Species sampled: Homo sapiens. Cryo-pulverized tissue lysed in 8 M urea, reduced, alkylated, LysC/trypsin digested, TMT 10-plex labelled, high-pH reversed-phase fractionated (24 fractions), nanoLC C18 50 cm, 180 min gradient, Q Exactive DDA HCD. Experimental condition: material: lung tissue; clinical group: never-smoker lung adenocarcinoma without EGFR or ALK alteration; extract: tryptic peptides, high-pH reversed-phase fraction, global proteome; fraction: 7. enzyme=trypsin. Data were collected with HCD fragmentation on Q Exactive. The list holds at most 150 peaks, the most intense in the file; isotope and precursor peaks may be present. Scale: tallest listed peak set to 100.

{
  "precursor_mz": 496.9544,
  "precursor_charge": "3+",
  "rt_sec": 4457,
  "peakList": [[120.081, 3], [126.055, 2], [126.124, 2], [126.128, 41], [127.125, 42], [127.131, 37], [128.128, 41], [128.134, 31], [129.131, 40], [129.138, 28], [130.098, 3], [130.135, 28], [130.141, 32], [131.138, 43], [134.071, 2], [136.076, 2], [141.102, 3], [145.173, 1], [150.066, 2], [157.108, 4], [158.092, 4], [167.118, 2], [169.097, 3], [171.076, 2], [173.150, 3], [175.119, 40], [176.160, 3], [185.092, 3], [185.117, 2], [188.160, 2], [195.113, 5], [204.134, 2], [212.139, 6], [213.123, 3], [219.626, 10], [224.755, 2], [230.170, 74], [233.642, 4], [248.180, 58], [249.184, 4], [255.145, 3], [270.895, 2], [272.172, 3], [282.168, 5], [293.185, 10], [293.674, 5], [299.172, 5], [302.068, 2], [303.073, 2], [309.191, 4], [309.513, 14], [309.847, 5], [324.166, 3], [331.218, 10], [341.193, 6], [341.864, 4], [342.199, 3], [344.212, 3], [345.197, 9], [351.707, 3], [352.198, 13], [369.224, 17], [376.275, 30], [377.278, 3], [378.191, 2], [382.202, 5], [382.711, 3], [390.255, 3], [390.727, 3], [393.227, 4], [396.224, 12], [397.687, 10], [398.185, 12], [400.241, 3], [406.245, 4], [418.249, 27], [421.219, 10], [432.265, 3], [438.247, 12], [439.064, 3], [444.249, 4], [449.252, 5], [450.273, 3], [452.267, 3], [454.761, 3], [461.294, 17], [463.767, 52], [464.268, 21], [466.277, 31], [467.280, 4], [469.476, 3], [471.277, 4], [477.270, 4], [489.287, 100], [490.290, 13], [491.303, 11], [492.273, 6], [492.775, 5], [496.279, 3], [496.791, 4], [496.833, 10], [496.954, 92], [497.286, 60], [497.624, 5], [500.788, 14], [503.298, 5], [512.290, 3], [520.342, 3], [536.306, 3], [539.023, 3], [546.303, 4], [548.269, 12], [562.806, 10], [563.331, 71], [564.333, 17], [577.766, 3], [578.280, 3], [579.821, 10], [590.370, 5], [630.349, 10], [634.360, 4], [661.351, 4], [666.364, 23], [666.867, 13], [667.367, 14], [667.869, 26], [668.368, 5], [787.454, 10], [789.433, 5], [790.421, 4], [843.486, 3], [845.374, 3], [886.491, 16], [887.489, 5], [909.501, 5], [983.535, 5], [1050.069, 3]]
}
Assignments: 126.124: reporter ion; 126.128: reporter ion; 127.125: reporter ion; 127.131: reporter ion; 128.128: reporter ion; 128.134: reporter ion; 129.131: reporter ion; 129.138: reporter ion; 130.135: reporter ion; 130.141: reporter ion; 131.138: reporter ion; 141.102: internal AP-CO; 157.108: y1-H2O; 158.092: y1-NH3; 167.118: internal PP-CO; 169.097: internal AP; 175.119: y1; 185.092: internal PS; 185.117: y3++; 195.113: internal PP; 230.170: intact tag; 233.642: y4++; 255.145: y2-NH3; 272.172: y2; 282.168: y5++; 331.218: b1; 341.193: internal PSR; 351.707: y6-NH3++; 352.198: y3-NH3; 369.224: y3; 390.255: a2; 400.241: b2-H2O; 418.249: b2; 438.247: internal PPSR; 449.252: y4-NH3; 454.761: b7-H2O++; 461.294: a3; 463.767: b7++; 464.268: b7++ 13C; 466.277: y4; 467.280: y4 13C; 471.277: b3-H2O; 489.287: b3; 490.290: b3 13C; 492.273: y9-NH3++; 492.775: y9-NH3++ 13C; 496.954: p+++; 497.286: p+++ 13C; 497.624: p+++ 13C2; 500.788: y9++; 512.290: b8++; 536.306: y10++; 546.303: y5-NH3; 563.331: y5; 564.333: y5 13C; 579.821: y11++; 789.433: y7-NH3; 886.491: y8-NH3; 887.489: y8-NH3 13C; 909.501: b7-NH3; 983.535: y9-NH3
Peptide call: [TMT6plex]-TSAPPSRPPPPR
Conf.: confident, 99%
PTMs: a TMT 6/10/11-plex tag on the N-terminus
Calculated mass: 1487.8412 Da
Precursor error: +0.1 ppm
Matched intensity: 71%
From protein: Bridging integrator 2 (BIN2, Q9UBW5)
Observed mass: 1487.841 Da